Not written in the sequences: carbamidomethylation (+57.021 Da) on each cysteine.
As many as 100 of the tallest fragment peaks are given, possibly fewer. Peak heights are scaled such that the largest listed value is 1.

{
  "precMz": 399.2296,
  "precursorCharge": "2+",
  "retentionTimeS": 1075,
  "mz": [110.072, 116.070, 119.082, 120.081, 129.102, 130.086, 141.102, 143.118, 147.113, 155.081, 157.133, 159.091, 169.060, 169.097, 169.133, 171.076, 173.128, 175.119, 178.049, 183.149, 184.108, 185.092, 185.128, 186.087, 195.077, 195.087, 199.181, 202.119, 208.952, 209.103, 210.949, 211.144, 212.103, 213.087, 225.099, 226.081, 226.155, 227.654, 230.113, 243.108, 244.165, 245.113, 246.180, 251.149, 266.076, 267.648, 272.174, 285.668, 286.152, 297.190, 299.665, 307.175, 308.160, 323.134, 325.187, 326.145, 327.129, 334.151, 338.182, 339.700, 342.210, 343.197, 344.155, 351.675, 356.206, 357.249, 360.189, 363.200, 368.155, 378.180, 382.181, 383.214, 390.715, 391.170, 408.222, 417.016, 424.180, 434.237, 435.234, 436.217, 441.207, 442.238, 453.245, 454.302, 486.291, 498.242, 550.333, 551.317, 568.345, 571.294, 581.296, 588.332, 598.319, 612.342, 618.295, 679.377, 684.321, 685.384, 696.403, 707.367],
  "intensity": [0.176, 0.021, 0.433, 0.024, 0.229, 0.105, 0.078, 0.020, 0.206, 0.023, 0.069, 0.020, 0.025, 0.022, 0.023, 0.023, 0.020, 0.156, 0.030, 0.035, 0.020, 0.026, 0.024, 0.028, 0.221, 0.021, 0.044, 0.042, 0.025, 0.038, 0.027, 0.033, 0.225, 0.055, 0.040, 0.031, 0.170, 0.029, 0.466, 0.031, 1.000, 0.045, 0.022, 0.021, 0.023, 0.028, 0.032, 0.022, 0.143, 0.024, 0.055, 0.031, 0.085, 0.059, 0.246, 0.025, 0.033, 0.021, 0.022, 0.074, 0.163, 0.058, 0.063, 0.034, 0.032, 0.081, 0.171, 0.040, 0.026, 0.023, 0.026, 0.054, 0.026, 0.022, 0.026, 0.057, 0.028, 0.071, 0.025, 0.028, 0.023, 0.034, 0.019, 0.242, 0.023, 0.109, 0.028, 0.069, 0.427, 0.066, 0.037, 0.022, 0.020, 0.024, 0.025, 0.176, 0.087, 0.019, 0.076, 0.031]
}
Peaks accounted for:
244.165 y2
230.113 b2
568.345 y5
325.187 int(NPL)
454.302 y4
129.102 y1-H2O
212.103 b2-H2O
147.113 y1
679.377 y6-NH3
226.155 y2-H2O
130.086 y1-NH3
357.249 y3
696.403 y6
551.317 y5-NH3
344.155 b3
213.087 b2-NH3
202.119 a2
183.149 int(PL-CO)
327.129 b3-NH3
211.144 int(PL)
243.108 int(QN)
227.654 y4^2+
424.180 b4-NH3
390.715 precursor-NH3^2+
326.145 b3-H2O
441.207 b4
453.245 int(QNPL)
Plausible peptides:
  TQNPLPK, probability 99%
PTMs: none
Elemental formula: C35H60N10O11
Calculated monoisotopic mass: 796.4443 Da
Error: +0.4 ppm
Share of listed intensity explained: 52%
From protein: Nucleolar complex-associated protein 3 (A0A0F7SE91)
Location: 127-133

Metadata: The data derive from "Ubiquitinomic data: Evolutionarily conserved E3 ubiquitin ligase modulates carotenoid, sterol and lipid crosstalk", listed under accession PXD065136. This sample is of Phaffia rhodozyma origin. The sample: strain: CBS 6938; genotype: wild type; material: cells; time: 12 h culture; extract: K-ε-GG ubiquitin remnant peptide enrichment. Proteolytic enzyme: trypsin. Instrument and fragmentation method: Q Exactive HF-X, HCD.